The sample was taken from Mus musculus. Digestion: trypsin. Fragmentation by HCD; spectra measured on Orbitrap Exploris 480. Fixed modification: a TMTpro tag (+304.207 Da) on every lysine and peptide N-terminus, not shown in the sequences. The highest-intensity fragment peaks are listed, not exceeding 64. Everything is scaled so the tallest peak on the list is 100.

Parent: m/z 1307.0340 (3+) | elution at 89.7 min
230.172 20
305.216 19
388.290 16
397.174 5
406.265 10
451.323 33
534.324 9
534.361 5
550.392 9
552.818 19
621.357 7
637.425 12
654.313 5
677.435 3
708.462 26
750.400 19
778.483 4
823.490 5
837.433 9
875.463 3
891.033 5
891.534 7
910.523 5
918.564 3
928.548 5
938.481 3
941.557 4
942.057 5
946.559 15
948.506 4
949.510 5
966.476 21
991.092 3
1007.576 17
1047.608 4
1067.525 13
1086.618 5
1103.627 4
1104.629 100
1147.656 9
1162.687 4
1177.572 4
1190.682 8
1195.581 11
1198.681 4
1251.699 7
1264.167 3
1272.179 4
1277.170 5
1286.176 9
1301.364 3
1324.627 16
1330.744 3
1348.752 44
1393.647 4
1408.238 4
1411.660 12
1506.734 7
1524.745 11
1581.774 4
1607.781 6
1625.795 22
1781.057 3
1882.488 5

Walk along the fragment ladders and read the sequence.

The precursor at m/z 1307.0340 with charge 3+ has a neutral mass of 3918.080 Da.

The y series is read from the C-terminus and starts from water plus a proton (19.018):
y1 451.323: +432.305 = K(+304.21)
y2 550.392: +99.069 = V
y3 637.425: +87.033 = S
y4 708.462: +71.037 = A
y5 823.490: +115.028 = D
y6 910.523: +87.033 = S
y7 1007.576: +97.053 = P
y8 1104.629: +97.053 = P
y9 1251.699: +147.070 = F
y10 1348.752: +97.053 = P
y11 1781.057: +432.305 = K(+304.21)
The last y ion falls 2138.03 short of MH+, which corresponds to a gap (residues unknown)

Series: b; read from: N-terminus; start: a proton (1.007):
b1 406.265: +405.258 = T with the terminal +304.21
b2 534.324: +128.059 = Q
b3 621.357: +87.033 = S
b4 750.400: +129.043 = E
b5 837.433: +87.033 = S
b6 966.476: +129.043 = E
b7 1067.525: +101.049 = T
b8 1195.581: +128.056 = Q
b9 1324.627: +129.046 = E
b10 1411.660: +87.033 = S
b11 1524.745: +113.085 = L/I
b12 1625.795: +101.050 = T

Between the cleavages of b 1625.795 and y 1781.057, by the precursor mass: 513.24 = a gap (residues unknown)

The steps fix TQSESETQESLT<gap 513.24>KPFPPSDASVK, where a mass stands for residues that they leave open. I and L are not distinguished.

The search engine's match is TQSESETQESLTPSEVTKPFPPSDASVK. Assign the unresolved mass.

513.24 = PSEVT (calculated 513.243)
Whole peptide: calculated 3918.057 Da, measured 3918.080.

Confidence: 99%
Explained peaks:
- y1+, 451.323
- y2+, 550.392
- y3+, 637.425
- y4+, 708.462
- y5+, 823.490
- y6+, 910.523
- y7+, 1007.576
- y8+, 1104.629
- y8++, 552.818
- y9+, 1251.699
- y10+, 1348.752
- y11+, 1781.057
- y11++, 891.033
- y12++, 941.557
- y13++, 991.092
- y16++, 1147.656
- b1+, 406.265
- b2+, 534.324
- b3+, 621.357
- b4+, 750.400
- b5+, 837.433
- b6+, 966.476
- b7+, 1067.525
- b8+, 1195.581
- b9+, 1324.627
- b10+, 1411.660
- b11+, 1524.745
- b12+, 1625.795
- b18++, 1286.176
- b20++, 1408.238
- y8-H2O+, 1086.618
- y10-H2O+, 1330.744
- b8-H2O+, 1177.572
- b10-H2O+, 1393.647
- b11-H2O+, 1506.734
- b12-H2O+, 1607.781
- b18-H2O++, 1277.170
- a6+, 938.481
- p-NH3+++, 1301.364
- internal PPSD, 397.174
- internal TK, 534.361
- internal KPF, 677.435
- internal TKPF, 778.483
- internal PSEVTK, 946.559
- tag ion, 305.216
- y11++ isotope, 891.534
- y12++ isotope, 942.057